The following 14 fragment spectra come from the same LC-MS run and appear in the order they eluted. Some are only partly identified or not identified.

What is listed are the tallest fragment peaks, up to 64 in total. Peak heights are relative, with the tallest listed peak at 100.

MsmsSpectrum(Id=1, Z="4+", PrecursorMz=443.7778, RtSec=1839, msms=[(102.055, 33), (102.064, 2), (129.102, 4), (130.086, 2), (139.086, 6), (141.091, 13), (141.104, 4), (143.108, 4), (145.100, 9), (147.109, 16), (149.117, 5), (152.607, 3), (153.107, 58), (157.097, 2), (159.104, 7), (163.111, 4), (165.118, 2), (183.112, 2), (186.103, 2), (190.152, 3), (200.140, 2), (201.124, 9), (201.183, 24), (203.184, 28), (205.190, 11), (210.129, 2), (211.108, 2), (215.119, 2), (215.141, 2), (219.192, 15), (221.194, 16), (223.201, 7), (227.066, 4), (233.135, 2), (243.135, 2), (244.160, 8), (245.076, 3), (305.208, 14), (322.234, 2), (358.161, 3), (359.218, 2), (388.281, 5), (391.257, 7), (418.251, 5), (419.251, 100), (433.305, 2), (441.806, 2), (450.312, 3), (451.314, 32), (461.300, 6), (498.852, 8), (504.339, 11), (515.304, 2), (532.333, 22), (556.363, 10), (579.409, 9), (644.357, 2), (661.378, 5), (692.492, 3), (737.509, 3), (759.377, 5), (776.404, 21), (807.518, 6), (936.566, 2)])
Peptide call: (itraq8)-NLEDIK(itraq8)K(itraq8)
Match confidence: 75%
Other contenders: other (confidence 25%)
Precursor neutral mass: 1771.082 Da
Marked peaks:
* 102.055 = Imm-E
* 305.208 = whole tag
* 358.161 = LED internal
* 391.257 = a1
* 419.251 = b1
* 433.305 = y1-H2O
* 451.314 = y1
* 498.852 = y3²⁺
* 504.339 = a2
* 515.304 = b2-NH3
* 532.333 = b2
* 556.363 = y4²⁺
* 644.357 = b3-NH3
* 661.378 = b3
* 759.377 = b4-NH3
* 776.404 = b4

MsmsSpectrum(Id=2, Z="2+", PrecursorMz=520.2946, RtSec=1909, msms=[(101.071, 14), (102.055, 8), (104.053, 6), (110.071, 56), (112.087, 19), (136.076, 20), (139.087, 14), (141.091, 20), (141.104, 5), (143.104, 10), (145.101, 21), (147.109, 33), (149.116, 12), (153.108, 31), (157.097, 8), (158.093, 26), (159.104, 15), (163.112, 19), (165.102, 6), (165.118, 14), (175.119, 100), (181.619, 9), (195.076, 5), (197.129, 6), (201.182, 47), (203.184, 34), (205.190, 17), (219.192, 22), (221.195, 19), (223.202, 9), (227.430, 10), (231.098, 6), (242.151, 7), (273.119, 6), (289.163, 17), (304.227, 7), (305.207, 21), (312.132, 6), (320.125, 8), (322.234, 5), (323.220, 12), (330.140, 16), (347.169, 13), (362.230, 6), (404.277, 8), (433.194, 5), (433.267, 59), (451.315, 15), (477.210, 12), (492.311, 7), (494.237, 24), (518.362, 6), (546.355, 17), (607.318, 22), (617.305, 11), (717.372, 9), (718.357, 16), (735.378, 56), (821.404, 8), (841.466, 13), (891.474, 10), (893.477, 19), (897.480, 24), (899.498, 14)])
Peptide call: no confident match
Precursor neutral mass: 1038.575 Da

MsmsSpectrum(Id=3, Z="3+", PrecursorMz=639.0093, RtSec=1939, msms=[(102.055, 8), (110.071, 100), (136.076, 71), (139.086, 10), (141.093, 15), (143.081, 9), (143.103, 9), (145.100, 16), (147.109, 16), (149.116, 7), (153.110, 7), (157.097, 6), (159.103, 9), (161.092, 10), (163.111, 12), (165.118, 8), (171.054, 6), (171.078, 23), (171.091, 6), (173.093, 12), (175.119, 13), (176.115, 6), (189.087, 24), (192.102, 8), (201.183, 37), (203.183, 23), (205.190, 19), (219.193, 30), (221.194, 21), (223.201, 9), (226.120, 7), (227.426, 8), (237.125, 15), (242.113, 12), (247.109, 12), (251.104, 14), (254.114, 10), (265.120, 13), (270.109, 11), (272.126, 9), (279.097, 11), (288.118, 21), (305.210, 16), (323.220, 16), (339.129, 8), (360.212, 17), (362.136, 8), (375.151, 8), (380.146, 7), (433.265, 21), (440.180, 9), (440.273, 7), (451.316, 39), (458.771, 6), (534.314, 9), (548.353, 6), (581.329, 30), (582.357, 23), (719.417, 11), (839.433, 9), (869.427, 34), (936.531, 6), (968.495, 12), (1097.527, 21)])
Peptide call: (itraq8)-QTYGDVEVHMK(itraq8)
Match confidence: 95%
Precursor neutral mass: 1914.006 Da
Marked peaks:
* 102.055 = Imm-E
* 110.071 = Imm-H
* 136.076 = Imm-Y
* 305.210 = whole tag
* 360.212 = y3²⁺
* 433.265 = b1
* 451.316 = y1
* 534.314 = b2
* 582.357 = y2
* 719.417 = y3
* 869.427 = b5
* 968.495 = b6
* 1097.527 = b7

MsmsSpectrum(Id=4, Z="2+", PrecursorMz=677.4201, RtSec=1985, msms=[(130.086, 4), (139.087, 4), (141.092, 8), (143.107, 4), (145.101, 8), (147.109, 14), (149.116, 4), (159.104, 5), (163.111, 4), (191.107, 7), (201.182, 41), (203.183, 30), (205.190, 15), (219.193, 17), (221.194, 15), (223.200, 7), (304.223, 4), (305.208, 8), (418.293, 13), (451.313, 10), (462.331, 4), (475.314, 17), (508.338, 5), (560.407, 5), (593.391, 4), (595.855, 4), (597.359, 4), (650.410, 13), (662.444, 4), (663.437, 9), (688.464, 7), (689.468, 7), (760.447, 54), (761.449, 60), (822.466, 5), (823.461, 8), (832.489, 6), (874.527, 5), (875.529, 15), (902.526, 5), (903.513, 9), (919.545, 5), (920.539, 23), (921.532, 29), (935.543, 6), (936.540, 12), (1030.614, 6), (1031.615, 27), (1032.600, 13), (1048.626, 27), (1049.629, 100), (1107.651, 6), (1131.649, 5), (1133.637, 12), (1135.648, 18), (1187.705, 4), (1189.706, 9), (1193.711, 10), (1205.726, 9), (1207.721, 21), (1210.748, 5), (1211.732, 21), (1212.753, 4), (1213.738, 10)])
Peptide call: (itraq8)-LLGM(ox)PAK(itraq8)
Match confidence: 50%
Other contenders: other (confidence 50%)
Precursor neutral mass: 1352.826 Da
Marked peaks:
* 305.208 = whole tag
* 418.293 = b1
* 451.313 = y1
* 560.407 = a3
* 823.461 = y5
* 832.489 = b5
* 875.529 = a6
* 903.513 = b6
* 936.540 = y6

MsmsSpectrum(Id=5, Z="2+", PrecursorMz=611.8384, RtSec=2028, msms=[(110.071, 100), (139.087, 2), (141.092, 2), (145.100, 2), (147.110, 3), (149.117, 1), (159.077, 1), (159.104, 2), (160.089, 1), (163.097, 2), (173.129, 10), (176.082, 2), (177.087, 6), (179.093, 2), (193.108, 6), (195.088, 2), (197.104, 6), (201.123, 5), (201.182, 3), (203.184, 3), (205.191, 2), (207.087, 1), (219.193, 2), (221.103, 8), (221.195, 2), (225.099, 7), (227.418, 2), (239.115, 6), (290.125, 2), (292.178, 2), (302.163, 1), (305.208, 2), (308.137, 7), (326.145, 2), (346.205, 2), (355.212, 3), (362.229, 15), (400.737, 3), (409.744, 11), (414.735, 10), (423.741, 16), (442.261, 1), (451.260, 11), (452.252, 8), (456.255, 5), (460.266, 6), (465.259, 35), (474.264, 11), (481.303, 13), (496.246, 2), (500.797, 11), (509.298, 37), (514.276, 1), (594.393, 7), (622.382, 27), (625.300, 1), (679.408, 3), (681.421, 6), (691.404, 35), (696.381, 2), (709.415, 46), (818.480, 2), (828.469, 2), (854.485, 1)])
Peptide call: (itraq8)-GFISHTVTG
Match confidence: 80%
Other contenders: other (confidence 20%)
Precursor neutral mass: 1221.662 Da
Marked peaks:
* 110.071 = Imm-H
* 159.077 = y2-H2O
* 173.129 = IS-CO internal
* 177.087 = y2
* 197.104 = SH-CO internal
* 201.123 = IS internal
* 207.087 = SH-H2O internal
* 221.103 = HT-H2O internal
* 225.099 = SH internal
* 239.115 = HT internal
* 308.137 = SHT-H2O internal
* 326.145 = SHT internal
* 362.229 = b1
* 414.735 = b5-H2O²⁺
* 423.741 = b5²⁺
* 465.259 = b6-H2O²⁺
* 474.264 = b6²⁺
* 481.303 = a2
* 496.246 = y5-H2O
* 509.298 = b2
* 594.393 = a3
* 622.382 = b3
* 681.421 = a4
* 691.404 = b4-H2O
* 709.415 = b4
* 828.469 = b5-H2O

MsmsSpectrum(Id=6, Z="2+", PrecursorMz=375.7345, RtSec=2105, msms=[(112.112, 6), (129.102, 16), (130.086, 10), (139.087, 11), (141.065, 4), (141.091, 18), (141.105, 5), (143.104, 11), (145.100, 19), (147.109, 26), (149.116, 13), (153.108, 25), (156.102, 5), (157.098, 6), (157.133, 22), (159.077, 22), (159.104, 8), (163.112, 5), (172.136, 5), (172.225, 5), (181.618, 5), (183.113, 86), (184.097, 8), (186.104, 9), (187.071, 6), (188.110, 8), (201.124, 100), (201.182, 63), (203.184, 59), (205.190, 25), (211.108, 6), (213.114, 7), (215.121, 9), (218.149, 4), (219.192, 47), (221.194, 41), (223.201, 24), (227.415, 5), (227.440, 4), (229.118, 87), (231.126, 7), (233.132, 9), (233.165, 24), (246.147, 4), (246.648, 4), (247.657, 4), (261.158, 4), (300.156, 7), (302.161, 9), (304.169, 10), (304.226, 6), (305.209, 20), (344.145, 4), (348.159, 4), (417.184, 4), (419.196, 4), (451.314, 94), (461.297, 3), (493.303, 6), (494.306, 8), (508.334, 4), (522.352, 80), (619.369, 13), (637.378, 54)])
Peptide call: not identified
Precursor neutral mass: 749.454 Da

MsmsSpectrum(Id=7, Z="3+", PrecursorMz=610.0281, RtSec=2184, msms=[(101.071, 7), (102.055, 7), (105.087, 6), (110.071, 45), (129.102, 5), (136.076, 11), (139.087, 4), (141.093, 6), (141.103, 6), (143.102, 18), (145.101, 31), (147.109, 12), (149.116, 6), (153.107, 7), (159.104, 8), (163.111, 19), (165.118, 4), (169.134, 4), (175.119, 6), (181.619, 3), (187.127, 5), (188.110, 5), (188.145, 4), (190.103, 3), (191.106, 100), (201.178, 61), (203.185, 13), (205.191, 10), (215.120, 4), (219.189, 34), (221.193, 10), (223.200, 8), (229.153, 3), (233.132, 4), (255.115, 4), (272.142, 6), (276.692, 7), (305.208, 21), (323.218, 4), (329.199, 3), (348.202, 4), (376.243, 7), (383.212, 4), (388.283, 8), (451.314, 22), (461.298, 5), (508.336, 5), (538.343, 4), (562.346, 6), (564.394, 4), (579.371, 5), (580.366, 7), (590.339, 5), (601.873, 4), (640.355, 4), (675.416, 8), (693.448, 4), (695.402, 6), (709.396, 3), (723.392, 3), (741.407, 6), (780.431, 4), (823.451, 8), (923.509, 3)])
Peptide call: (itraq8)-ATYTISIVHSK(itraq8)
Match confidence: 60%
Other contenders: other (confidence 40%)
Precursor neutral mass: 1827.062 Da
Marked peaks:
* 110.071 = Imm-H
* 136.076 = Imm-Y
* 305.208 = whole tag
* 329.199 = y3-H2O²⁺
* 376.243 = b1
* 451.314 = y1
* 538.343 = y2
* 640.355 = b3
* 675.416 = y3
* 723.392 = b4-H2O
* 741.407 = b4
* 923.509 = b6-H2O

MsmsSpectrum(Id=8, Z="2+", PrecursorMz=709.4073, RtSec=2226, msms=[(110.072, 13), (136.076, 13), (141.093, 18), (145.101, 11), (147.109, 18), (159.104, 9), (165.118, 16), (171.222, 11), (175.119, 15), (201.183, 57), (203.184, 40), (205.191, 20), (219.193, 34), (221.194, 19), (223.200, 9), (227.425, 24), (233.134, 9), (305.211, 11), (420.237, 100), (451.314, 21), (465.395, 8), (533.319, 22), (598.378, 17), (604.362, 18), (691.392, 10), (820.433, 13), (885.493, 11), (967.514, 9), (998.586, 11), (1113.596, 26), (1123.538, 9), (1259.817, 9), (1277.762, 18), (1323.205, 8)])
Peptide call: (itraq8)-DIASEFK(itraq8)
Match confidence: 85%
Other contenders: other (confidence 15%)
Precursor neutral mass: 1416.800 Da
Marked peaks:
* 305.211 = whole tag
* 420.237 = b1
* 451.314 = y1
* 533.319 = b2
* 598.378 = y2
* 604.362 = b3
* 691.392 = b4
* 820.433 = b5
* 885.493 = y5
* 967.514 = b6
* 998.586 = y6

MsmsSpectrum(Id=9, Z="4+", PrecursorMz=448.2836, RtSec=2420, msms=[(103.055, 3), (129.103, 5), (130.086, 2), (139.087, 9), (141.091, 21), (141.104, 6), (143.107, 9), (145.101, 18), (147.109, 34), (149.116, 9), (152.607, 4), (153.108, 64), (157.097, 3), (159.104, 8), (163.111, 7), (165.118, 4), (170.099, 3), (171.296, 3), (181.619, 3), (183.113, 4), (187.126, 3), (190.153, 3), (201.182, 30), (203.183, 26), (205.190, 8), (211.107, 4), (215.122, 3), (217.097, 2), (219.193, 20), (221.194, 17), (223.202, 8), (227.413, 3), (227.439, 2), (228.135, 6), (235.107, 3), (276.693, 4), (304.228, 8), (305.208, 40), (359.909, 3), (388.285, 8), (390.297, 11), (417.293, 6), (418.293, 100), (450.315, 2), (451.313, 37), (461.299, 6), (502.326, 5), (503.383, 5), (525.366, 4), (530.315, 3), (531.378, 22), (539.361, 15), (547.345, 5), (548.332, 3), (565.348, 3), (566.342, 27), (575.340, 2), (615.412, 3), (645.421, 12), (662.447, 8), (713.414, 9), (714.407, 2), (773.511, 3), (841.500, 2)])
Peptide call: (itraq8)-LLNK(itraq8)FDK(itraq8)
Match confidence: 90%
Source protein: Aspartyl/asparaginyl beta-hydroxylase (ASPH, A0A452GAT4)
Protein positions: 327-333
Precursor neutral mass: 1789.105 Da
Marked peaks:
* 305.208 = whole tag
* 390.297 = a1
* 418.293 = b1
* 451.313 = y1
* 503.383 = a2
* 531.378 = b2
* 539.361 = b4²⁺
* 548.332 = y2-H2O
* 566.342 = y2
* 645.421 = b3
* 713.414 = y3

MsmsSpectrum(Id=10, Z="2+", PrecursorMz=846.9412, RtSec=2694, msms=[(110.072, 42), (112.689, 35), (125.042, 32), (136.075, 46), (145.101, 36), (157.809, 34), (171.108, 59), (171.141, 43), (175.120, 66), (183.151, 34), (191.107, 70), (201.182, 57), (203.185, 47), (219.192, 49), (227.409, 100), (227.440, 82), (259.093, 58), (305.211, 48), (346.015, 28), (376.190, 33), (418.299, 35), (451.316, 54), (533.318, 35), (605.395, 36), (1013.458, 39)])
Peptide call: unassigned
Precursor neutral mass: 1691.868 Da

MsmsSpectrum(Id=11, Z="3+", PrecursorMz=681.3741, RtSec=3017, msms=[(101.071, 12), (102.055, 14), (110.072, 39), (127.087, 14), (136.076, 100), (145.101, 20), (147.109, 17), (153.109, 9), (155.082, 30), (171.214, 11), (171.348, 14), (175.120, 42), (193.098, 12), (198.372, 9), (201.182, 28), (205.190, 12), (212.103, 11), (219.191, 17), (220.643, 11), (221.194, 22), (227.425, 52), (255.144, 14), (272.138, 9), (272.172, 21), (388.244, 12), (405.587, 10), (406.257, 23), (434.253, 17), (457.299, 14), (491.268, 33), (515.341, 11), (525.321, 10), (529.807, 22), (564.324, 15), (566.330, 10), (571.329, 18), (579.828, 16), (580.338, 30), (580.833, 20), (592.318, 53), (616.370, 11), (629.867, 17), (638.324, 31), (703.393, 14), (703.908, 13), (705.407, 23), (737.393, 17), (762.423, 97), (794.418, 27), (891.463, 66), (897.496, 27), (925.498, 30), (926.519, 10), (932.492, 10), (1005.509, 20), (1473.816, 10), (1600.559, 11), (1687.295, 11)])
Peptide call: no confident match
Precursor neutral mass: 2041.100 Da

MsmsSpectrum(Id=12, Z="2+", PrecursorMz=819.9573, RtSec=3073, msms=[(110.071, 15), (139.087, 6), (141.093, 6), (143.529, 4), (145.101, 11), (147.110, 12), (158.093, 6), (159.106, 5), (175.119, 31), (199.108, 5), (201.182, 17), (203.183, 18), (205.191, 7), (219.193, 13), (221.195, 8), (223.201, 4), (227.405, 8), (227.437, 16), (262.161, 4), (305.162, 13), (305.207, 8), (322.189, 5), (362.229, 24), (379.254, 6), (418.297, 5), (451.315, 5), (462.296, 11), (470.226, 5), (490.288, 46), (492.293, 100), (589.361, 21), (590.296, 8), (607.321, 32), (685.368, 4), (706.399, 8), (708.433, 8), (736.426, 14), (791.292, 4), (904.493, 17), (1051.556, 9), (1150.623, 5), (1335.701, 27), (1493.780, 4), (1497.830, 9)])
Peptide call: (itraq8)-GQVFPTVNGLFR
Match confidence: 75%
Other contenders: other (confidence 25%)
Precursor neutral mass: 1637.900 Da
Marked peaks:
* 158.093 = y1-NH3
* 175.119 = y1
* 199.108 = PT internal
* 305.162 = y2-NH3
* 322.189 = y2
* 362.229 = b1
* 462.296 = a2
* 490.288 = b2
* 492.293 = y4
* 589.361 = b3
* 708.433 = a4
* 736.426 = b4

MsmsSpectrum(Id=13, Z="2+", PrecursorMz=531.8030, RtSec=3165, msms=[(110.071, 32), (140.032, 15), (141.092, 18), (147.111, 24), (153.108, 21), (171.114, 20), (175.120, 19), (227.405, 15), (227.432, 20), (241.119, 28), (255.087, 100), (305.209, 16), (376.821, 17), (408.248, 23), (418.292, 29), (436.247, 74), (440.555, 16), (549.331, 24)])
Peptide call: no peptide assigned
Precursor neutral mass: 1061.591 Da

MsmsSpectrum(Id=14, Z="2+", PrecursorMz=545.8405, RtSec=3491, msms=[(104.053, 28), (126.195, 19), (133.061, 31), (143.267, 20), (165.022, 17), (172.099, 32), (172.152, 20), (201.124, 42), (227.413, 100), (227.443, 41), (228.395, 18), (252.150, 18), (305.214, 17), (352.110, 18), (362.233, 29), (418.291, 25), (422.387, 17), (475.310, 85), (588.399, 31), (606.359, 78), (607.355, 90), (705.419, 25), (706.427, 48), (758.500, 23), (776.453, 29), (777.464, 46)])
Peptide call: unassigned
Precursor neutral mass: 1089.666 Da

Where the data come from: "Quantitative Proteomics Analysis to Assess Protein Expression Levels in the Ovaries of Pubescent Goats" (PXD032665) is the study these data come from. The sample originates from Capra hircus. Sample details: strain: Anhui white goat; material: ovary; itraq mix: prepubertal and pubertal ovaries. Proteins were cut into peptides with trypsin. Instrument used: Q Exactive HF.